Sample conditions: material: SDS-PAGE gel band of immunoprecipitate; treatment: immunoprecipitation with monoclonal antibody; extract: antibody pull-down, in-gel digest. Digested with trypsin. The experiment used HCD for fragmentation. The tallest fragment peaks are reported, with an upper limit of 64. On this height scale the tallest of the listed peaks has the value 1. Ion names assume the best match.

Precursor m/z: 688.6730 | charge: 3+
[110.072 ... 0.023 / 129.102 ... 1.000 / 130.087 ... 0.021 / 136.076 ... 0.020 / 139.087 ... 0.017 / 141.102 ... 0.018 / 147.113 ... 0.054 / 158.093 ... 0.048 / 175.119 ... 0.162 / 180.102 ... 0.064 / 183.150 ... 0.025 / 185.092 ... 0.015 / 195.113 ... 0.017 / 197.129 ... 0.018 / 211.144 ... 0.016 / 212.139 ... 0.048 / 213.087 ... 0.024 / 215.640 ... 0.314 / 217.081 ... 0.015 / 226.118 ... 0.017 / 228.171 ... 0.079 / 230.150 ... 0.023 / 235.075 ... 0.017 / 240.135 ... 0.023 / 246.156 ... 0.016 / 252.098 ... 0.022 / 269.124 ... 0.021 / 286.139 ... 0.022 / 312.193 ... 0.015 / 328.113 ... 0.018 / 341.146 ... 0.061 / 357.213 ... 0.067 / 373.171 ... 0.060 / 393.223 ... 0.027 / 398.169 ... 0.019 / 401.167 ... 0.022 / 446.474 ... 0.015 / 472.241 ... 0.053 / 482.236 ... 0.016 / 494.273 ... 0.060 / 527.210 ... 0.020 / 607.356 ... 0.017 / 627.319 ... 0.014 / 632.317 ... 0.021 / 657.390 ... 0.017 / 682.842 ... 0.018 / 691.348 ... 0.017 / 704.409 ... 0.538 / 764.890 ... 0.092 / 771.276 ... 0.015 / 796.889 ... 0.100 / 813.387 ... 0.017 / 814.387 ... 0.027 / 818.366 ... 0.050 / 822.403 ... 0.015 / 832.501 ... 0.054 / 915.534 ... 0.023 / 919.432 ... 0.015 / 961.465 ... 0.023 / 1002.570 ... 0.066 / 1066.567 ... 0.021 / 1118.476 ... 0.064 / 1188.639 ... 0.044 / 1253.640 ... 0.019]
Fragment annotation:
175.119: y1
246.156: y2
393.223: y3
494.273: y4
607.356: y5
704.409: y6
832.501: y7
1066.567: y9
796.889: y14++
228.171: b2
357.213: b3
472.241: b4
158.093: y1-NH3
1002.570: y9-CH4SO
1188.639: y11-CH4SO
764.890: y14-CH4SO++
211.144: b2-NH3
312.193: internal-PLT
328.113: internal-DPD
341.146: internal-PDQ
373.171: internal-KED
398.169: internal-PDQG
527.210: internal-PDQGE
Top hit: VKEDPDQGESM[Oxidation]KPLTFAR
P(correct): 0.99
Mods: oxidation on M11 | Elemental formula: C88H142N24O31S | Precursor mass error: -1.1 ppm | Backbone bonds with an ion: 11 of 17 | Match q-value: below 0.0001 | Species: Homo sapiens | Precursor neutral mass: 2062.997 Da | Order taken from the database: V1-K2, P5-E9, S10-M11